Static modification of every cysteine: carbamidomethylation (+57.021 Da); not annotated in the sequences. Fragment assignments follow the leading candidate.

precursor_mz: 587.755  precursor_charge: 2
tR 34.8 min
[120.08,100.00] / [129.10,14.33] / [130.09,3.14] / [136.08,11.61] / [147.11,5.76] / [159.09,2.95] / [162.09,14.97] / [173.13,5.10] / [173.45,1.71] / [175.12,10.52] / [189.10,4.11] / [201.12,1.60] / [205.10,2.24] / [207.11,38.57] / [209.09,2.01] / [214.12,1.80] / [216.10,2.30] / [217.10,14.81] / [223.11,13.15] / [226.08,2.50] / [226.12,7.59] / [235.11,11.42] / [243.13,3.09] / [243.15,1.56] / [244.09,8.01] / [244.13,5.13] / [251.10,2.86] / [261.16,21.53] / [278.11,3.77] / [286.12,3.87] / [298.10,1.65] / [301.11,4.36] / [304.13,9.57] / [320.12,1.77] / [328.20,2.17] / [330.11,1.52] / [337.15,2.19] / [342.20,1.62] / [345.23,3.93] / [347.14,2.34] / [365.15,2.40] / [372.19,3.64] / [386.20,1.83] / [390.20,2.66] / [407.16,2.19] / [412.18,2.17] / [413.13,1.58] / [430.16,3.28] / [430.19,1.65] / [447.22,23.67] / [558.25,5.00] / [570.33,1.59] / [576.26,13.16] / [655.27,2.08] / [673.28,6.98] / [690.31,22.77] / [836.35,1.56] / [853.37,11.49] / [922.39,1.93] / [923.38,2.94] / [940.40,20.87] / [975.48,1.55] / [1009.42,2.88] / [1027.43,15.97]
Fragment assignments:
147.11,y1 +K
261.16,y2 +N
390.20,y3 +E
447.22,y4 +G
576.26,y5 +E
690.31,y6 +N
853.37,y7 +Y
940.40,y8 +S
1027.43,y9 +S
235.11,b2 +FS
129.10,y1-H2O
130.09,y1-NH3
243.15,y2-H2O
244.13,y2-NH3
372.19,y3-H2O
430.19,y4-NH3
558.25,y5-H2O
673.28,y6-NH3
836.35,y7-NH3
922.39,y8-H2O
923.38,y8-NH3
1009.42,y9-H2O
217.10,b2-H2O
304.13,b3-H2O
207.11,a2
216.10,int NE-CO
223.11,int SY-CO
226.08,int NE-H2O
244.09,int NE
251.10,int SY
278.11,int YN
301.11,int NEG
347.14,int SYN-H2O
365.15,int SYN
407.16,int YNE
430.16,int NEGE
120.08,imm. F
136.08,imm. Y
Sequence: FSSYNEGENK
Est. probability: 0.99
Also possible: none
Modifications: none
Molecular formula: C50H71N13O20
Matched intensity: 83%
Bond coverage: 9 of 9
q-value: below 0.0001
Protein: Putative alkyl hydroperoxide reductase F subunit (trxB, D5RDF1)
Residues: 389-398
Taxon: Fusobacterium nucleatum
Neutral mass: 1173.495 Da

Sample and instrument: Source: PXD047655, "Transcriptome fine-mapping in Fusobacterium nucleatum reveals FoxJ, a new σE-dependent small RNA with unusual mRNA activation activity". The sample was taken from Fusobacterium nucleatum subsp. nucleatum ATCC 23726. Sample conditions: strain: ATCC 23726; material: cells; genome: NZ_CP028109.1. enzyme=trypsin. The measurements used Orbitrap Fusion as the mass spectrometer and HCD for fragmentation.